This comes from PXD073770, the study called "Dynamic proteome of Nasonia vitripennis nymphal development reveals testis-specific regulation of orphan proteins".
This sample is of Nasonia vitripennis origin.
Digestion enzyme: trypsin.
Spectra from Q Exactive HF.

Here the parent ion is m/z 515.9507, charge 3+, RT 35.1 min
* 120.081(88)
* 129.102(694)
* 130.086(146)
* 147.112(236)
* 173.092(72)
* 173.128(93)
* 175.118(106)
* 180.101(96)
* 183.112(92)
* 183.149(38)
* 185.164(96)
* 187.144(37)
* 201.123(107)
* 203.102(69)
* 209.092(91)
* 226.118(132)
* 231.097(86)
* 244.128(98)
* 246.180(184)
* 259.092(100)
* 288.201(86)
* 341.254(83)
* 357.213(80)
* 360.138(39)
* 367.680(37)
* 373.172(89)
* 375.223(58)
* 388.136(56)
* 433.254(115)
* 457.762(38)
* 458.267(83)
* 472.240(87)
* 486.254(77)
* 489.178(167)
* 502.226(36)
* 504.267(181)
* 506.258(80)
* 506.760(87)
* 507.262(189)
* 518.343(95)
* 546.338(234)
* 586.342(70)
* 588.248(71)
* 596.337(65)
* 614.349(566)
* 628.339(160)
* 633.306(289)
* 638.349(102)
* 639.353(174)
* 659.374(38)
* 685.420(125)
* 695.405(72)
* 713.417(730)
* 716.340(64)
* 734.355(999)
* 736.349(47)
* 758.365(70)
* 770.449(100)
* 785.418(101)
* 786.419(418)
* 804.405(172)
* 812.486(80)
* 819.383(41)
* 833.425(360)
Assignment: KLVSEGVVTEEEVK
Est. probability: 0.99
Chemical formula: C67H116N16O25
Theoretical neutral mass: 1544.8298 Da
Explained intensity: 63%
Observed mass: 1544.830 Da
Order not fixed by the main ion series: K1-V3, S4-G6
What each peak is:
* 120.081(88) "?"
* 129.102(694) "y1-H2O"
* 130.086(146) "y1-NH3"
* 147.112(236) "y1"
* 173.092(72) "?"
* 173.128(93) "internal-VT-CO"
* 175.118(106) "?"
* 180.101(96) "?"
* 183.112(92) "internal-VT-H2O"
* 183.149(38) "?"
* 185.164(96) "?"
* 187.144(37) "?"
* 201.123(107) "internal-VT"
* 203.102(69) "internal-TE-CO"
* 209.092(91) "?"
* 226.118(132) "?"
* 231.097(86) "internal-TE"
* 244.128(98) "?"
* 246.180(184) "y2"
* 259.092(100) "internal-EE"
* 288.201(86) "?"
* 341.254(83) "b3"
* 357.213(80) "b7^2"
* 360.138(39) "internal-TEE"
* 367.680(37) "y6^2"
* 373.172(89) "internal-VSEG"
* 375.223(58) "y3"
* 388.136(56) "internal-EEE"
* 433.254(115) "?"
* 457.762(38) "?"
* 458.267(83) "?"
* 472.240(87) "?"
* 486.254(77) "y4-H2O"
* 489.178(167) "internal-TEEE"
* 502.226(36) "?"
* 504.267(181) "y4"
* 506.258(80) "?"
* 506.760(87) "?"
* 507.262(189) "?"
* 518.343(95) "?"
* 546.338(234) "?"
* 586.342(70) "?"
* 588.248(71) "?"
* 596.337(65) "b6-H2O"
* 614.349(566) "b6"
* 628.339(160) "?"
* 633.306(289) "y5"
* 638.349(102) "?"
* 639.353(174) "?"
* 659.374(38) "?"
* 685.420(125) "a7"
* 695.405(72) "b7-H2O"
* 713.417(730) "b7"
* 716.340(64) "y6-H2O"
* 734.355(999) "y6"
* 736.349(47) "?"
* 758.365(70) "?"
* 770.449(100) "?"
* 785.418(101) "?"
* 786.419(418) "?"
* 804.405(172) "?"
* 812.486(80) "b8"
* 819.383(41) "?"
* 833.425(360) "y7"